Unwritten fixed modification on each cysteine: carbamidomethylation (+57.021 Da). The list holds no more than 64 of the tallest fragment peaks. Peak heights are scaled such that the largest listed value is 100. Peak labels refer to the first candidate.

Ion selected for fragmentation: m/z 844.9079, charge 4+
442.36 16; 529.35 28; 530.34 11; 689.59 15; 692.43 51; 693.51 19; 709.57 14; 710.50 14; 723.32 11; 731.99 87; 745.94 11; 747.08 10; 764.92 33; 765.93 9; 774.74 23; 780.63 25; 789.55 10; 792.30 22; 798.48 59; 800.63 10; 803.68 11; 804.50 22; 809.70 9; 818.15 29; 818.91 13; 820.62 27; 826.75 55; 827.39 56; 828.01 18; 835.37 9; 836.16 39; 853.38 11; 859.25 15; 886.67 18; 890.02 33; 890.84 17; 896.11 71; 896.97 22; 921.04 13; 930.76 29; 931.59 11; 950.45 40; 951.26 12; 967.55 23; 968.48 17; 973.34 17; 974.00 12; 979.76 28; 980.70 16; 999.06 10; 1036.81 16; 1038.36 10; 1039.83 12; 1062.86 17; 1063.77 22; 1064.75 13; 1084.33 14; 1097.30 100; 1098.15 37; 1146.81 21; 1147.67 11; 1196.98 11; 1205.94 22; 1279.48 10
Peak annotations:
* 442.36 = y4+
* 529.35 = y5+
* 692.43 = y6+
* 820.62 = y7+
* 967.55 = y8+
* 930.76 = y16++
* 1036.81 = y18++
* 1084.33 = b18++
* 1205.94 = b21++
* 1279.48 = b22++
* 896.11 = b23+++
* 530.34 = y5+ 13C
* 693.51 = y6+ 13C
* 968.48 = y8+ 13C
Rank 1: EMEEVNKQTSELVFDHLHATAFQYSPLGR - 0.99
Modifications: none
Formula: C149H226N40O48S
Cleavages seen: 8 of 28
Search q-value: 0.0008
From protein: mitochondrial processing peptidase (CHLRE_12g523850v5, A8J5P7)
Residues: 183-211
Protein's organism: Chlamydomonas reinhardtii
Precursor neutral mass: 3375.602 Da

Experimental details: This one is from Chlamydomonas reinhardtii. Recorded for this sample: run type: fraction series; strain: UTEX 2337 (cell wall-less); material: whole cells; extract: nuclear extract (CelLytic PN kit); method: size exclusion fractionation (BioSep-SEC-s4000), Orbitrap Fusion; fraction: 34. The peptides come from proteins digested with trypsin. Low-resolution MS/MS; allow 0.5 m/z on fragment masses.